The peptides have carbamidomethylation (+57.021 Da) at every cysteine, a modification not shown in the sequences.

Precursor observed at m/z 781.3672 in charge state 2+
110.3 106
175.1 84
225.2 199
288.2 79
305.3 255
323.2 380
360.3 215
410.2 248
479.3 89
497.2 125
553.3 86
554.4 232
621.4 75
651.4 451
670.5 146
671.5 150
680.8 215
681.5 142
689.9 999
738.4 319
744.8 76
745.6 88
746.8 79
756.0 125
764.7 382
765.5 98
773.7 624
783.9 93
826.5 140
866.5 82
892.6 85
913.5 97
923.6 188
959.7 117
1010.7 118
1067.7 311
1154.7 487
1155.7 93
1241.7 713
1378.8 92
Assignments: imm H = 110.3, y1 = 175.1, a3 = 323.2, y3 = 360.3, y4-H2O = 479.3, y4 = 497.2, y5 = 554.4, b7-H2O = 621.4, y6 = 651.4, y7 = 738.4, y8 = 866.5, y9 = 923.6, y10 = 1010.7, y11 = 1067.7, y12 = 1154.7, y12 M+1 = 1155.7, b14-H2O = 1241.7
Potential peptides:
- GRHGSGSGQSPGHGQR, 0.99
Mods: none; Calculated monoisotopic mass: 1560.7254 Da; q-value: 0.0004; Protein: Hornerin (HRNR, Q86YZ3); Taxon: Homo sapiens; Measured neutral mass: 1560.720 Da; Order not shown by the fragments: G1-G4, G14-Q15

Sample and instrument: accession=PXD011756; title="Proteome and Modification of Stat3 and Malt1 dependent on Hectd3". Sample species: Homo sapiens. Cleavage enzyme: trypsin. MS2 spectra: HCD, acquired on LTQ FT. Fragment tolerance: 0.5 m/z.